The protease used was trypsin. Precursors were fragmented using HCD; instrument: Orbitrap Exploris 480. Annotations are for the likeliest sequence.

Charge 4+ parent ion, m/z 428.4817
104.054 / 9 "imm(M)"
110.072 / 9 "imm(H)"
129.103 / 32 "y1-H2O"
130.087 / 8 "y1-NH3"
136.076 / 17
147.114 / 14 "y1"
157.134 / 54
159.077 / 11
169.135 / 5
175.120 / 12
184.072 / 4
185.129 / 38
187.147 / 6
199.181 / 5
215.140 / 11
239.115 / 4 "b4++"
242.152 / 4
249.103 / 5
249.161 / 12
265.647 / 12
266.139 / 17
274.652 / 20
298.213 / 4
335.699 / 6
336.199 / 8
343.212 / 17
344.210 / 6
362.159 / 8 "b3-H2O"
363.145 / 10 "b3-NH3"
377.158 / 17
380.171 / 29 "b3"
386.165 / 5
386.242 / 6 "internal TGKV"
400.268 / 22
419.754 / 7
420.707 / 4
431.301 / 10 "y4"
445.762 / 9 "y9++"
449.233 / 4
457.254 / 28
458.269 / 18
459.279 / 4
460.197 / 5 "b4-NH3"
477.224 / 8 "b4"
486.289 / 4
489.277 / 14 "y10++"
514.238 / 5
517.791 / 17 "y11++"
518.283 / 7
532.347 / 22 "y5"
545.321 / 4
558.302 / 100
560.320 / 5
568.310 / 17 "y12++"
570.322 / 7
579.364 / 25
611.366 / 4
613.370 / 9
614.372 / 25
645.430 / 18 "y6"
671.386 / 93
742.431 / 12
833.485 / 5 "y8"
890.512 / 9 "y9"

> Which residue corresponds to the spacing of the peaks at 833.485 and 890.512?
Difference 57.027, in line with glycine (G) (residue mass 57.021).

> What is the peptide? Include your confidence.
QHNPVTGSGGMLTGKVK, probability 99%

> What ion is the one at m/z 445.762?
The m/z 445.762 peak is y9++, meaning the last 9 residues (GGMLTGKVK), charge 2+.

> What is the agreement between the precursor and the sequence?
Calculation gives m/z 428.4793, hence an error of +5.5 ppm.

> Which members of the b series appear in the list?
b3 and b4.